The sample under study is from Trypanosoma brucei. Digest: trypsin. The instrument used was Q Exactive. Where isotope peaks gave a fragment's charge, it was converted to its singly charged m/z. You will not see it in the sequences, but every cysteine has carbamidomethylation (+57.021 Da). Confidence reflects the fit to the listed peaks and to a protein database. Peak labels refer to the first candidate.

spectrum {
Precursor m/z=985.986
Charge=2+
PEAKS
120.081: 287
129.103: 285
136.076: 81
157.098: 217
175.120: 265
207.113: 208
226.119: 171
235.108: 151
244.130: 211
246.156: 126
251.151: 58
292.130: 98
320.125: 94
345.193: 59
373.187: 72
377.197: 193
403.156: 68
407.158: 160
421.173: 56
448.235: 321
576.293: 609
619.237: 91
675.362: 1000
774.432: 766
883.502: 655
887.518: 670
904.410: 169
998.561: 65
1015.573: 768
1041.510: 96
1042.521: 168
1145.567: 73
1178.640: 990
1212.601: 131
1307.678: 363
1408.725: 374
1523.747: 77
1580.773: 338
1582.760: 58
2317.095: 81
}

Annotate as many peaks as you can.
120.081 -> imm F, 129.103 -> a2, 136.076 -> imm Y, 157.098 -> b2, 175.120 -> y1, 207.113 -> int. SF-CO, 226.119 -> b3-H2O, 235.108 -> int. SF, 244.130 -> b3, 246.156 -> y2, 292.130 -> int. YQ, 320.125 -> int. FGD, 373.187 -> b4-H2O, 377.197 -> y3, 407.158 -> int. SFGD, 421.173 -> int. EYQ, 448.235 -> y4, 576.293 -> y5, 675.362 -> y6, 774.432 -> y7, 887.518 -> y8, 1015.573 -> y9, 1178.640 -> y10, 1307.678 -> y11, 1408.725 -> y12, 1523.747 -> b14, 1580.773 -> y14

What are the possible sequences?
GVSFGDTEYQLVVQAMAR
Est. probability: 99%

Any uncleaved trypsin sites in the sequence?
None were missed.